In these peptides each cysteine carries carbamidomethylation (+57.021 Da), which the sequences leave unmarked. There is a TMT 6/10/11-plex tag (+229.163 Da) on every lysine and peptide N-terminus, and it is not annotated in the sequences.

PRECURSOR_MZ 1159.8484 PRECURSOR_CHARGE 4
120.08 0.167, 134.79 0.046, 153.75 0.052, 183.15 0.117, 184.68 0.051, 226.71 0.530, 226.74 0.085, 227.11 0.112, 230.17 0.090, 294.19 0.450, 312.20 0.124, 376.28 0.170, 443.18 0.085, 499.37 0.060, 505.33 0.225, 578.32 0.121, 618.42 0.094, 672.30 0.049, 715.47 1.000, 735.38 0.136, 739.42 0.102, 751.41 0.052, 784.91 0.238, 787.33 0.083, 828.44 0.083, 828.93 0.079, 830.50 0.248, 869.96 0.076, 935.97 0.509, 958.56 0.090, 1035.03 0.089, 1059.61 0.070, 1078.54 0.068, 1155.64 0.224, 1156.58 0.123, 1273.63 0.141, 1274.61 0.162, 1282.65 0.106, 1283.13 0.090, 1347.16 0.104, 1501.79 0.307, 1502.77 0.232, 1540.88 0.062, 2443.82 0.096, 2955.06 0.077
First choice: IRPCPSTNPGCVSTNPTSSSFSFPLTIPETDTQDPIEK
How sure: 0.90
Lower-ranked matches: nothing close
PTMs: only the fixed ones; Elemental formula: C195[13C]8H321N49[15N]2O68S2; Calculated mass: 4635.2879 Da; Matched intensity: 79%; Bond coverage: 17 of 37; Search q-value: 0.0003; Neutral mass: 4635.364 Da
Fragment annotation: 376.28 (y1) | 505.33 (y2) | 618.42 (y3) | 715.47 (y4) | 830.50 (y5) | 958.56 (y6) | 1059.61 (y7) | 1501.79 (y11) | 751.41 (y11 2+) | 499.37 (b2) | 1155.64 (b8) | 578.32 (b8 2+) | 735.38 (b11 2+) | 784.91 (b12 2+) | 828.44 (b13 2+) | 935.97 (b15 2+) | 1035.03 (b17 2+) | 1078.54 (b18 2+) | 1282.65 (b22 2+) | 739.42 (b4-NH3) | 869.96 (b14-H2O 2+) | 1156.58 (b20-H2O 2+) | 1273.63 (b22-H2O 2+) | 1347.16 (b23-H2O 2+) | 1502.77 (b26-H2O 2+) | 227.11 (int(PE)) | 294.19 (int(PLT-H2O)) | 312.20 (int(PLT)) | 443.18 (int(PETD)) | 672.30 (int(PETDTQ)) | 120.08 (F immonium) | 230.17 (intact tag)

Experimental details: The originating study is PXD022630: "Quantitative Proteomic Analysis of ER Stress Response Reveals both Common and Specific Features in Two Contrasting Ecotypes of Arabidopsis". organism=Arabidopsis thaliana. Conditions of this sample: material: whole seedlings. Proteins were proteolysed with trypsin. The spectra come from Q Exactive, and fragmentation was by HCD.